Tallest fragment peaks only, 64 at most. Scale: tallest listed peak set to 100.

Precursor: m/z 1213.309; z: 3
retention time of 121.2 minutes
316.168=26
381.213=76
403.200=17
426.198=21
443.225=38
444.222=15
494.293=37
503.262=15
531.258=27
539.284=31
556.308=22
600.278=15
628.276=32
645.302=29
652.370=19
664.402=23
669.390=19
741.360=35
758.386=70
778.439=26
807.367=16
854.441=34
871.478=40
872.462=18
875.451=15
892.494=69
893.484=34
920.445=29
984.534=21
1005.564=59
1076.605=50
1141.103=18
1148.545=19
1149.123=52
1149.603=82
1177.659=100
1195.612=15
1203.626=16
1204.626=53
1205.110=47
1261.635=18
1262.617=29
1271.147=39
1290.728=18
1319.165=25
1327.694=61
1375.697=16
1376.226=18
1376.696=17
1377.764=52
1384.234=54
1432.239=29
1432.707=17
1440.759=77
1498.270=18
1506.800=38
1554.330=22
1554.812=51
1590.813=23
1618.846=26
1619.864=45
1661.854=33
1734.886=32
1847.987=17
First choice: AMLSGANILILDEPTNHLDLESITALNNGLISFK (99%)
Modified residues: none; Theoretical neutral mass: 3636.9073 Da; Explained intensity: 68%; Cleavages seen: 21 of 33; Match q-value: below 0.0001; From protein: ABC efflux transporter ATP-binding protein (BATR1942_04980, A0ABN3Z7D6); Protein positions: 453-486; Measured neutral mass: 3636.905 Da; Stretches of unproven order: A1-L3, G5-A6, D12-E13, P14-H17, L18-L20, G29-L30, S32-K34
Peak identities:
* 381.213 = y3
* 494.293 = y4
* 664.402 = y6
* 778.439 = y7
* 892.494 = y8
* 1005.564 = y9
* 1076.605 = y10
* 1177.659 = y11
* 1290.728 = y12
* 1377.764 = y13
* 1506.800 = y14
* 1847.987 = y17
* 1149.123 = y21²⁺
* 1271.147 = y23²⁺
* 1327.694 = y24²⁺
* 1384.234 = y25²⁺
* 1440.759 = y26²⁺
* 1554.330 = y28²⁺
* 1661.854 = y31²⁺
* 316.168 = b3
* 403.200 = b4
* 531.258 = b6
* 645.302 = b7
* 758.386 = b8
* 871.478 = b9
* 875.451 = y8-NH3
* 984.534 = y18-NH3²⁺
* 1204.626 = y22-H2O²⁺
* 1205.110 = y22-NH3²⁺
* 1262.617 = y23-NH3²⁺
* 1319.165 = y24-NH3²⁺
* 1375.697 = y25-NH3²⁺
* 1432.239 = y26-NH3²⁺
* 628.276 = b7-NH3
* 741.360 = b8-NH3
* 854.441 = b9-NH3
* 503.262 = a6

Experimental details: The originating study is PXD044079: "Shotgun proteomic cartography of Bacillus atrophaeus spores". The sample under study is from Bacillus atrophaeus ATCC 9372. The enzyme used for digestion was trypsin. MS used: Q Exactive HF.